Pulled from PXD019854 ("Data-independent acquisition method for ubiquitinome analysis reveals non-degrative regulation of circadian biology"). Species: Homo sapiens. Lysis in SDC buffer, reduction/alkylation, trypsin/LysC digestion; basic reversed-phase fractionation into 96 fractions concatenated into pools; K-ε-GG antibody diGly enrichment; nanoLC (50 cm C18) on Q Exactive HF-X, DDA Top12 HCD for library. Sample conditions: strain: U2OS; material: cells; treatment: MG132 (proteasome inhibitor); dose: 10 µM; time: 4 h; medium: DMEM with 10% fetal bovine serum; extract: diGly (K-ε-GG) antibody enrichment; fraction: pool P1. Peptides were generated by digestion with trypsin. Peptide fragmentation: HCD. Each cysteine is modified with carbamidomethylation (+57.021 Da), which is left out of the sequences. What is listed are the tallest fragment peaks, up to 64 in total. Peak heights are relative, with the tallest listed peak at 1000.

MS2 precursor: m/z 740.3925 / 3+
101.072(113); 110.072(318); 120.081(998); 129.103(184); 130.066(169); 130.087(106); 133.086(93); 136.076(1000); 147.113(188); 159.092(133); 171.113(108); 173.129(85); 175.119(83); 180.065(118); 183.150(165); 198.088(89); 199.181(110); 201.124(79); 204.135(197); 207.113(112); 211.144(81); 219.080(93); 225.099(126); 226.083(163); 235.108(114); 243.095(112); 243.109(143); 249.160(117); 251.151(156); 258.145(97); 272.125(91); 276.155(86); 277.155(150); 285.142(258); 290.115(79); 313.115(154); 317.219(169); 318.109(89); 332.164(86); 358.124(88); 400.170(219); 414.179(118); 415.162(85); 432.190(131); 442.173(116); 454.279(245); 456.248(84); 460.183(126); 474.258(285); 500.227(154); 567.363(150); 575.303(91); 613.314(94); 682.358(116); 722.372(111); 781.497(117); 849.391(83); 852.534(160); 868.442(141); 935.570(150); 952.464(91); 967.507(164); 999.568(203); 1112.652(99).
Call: QNSFVAEAM(+15.99)LLM(+15.99)ATILHLGK
Est. probability: 0.99
Calculated mass: 2218.1490 Da | Intensity explained: 42% | Bonds covered: 10 of 19 | Source protein: Coatomer subunit beta (COPB1, P53618) | Residues: 578-597 | Protein's organism: Homo sapiens | Observed mass: 2218.156 Da
What each peak is:
101.072	a1
110.072	immonium H
120.081	immonium F
129.103	y1-H2O
130.087	y1-NH3
147.113	y1
204.135	y2
225.099	b2-H2O
226.083	b2-NH3
243.109	b2
272.125	int. AEA
313.115	b3-NH3
317.219	y3
332.164	int. AM(+15.99)L
454.279	y4
460.183	b4-NH3
567.363	y5
781.497	y7
852.534	y8
935.570	y9-CH4SO
999.568	y9
1112.652	y10